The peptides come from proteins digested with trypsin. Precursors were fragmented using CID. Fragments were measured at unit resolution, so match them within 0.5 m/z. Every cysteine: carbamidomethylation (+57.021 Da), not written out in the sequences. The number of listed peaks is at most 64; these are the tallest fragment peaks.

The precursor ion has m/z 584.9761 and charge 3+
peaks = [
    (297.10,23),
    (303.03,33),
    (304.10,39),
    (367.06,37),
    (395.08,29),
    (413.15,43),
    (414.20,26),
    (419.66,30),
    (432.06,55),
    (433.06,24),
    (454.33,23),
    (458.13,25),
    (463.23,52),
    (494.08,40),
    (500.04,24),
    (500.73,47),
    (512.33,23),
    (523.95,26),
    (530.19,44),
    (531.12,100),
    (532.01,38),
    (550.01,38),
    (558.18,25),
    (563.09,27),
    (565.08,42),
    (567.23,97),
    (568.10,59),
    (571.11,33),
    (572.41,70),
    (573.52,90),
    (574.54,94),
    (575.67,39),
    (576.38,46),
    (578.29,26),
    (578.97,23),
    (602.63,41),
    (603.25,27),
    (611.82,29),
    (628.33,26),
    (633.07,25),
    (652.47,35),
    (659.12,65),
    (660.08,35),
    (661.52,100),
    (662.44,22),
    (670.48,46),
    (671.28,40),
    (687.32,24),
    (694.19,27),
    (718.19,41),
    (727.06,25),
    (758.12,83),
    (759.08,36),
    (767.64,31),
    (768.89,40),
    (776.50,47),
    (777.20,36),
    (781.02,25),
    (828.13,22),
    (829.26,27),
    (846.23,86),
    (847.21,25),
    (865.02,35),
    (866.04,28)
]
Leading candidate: VTVLGTSGLSGSYVEQR (confidence 95%)
Modified residues: none
Chemical formula: C75H125N21O27
Monoisotopic mass: 1751.9054 Da
Precursor error: +0.6 ppm
Measured neutral mass: 1751.906 Da
Order not shown by the fragments: V1-T2, V3-L4, G5-T6, S7-L9, G11-S12, Q16-R17
Annotated peaks: 303.03 y2+, 432.06 y3+, 531.12 y4+, 694.19 y5+, 419.66 y7++, 463.23 y8++, 777.20 y15++, 413.15 b4+, 571.11 b6+, 458.13 b10++, 530.19 b12++, 611.82 b13++, 661.52 b14++, 395.08 b4-H2O+, 781.02 b16-H2O++ or y6+, 578.97 precursor-H2O+++, 532.01 y4+ M+1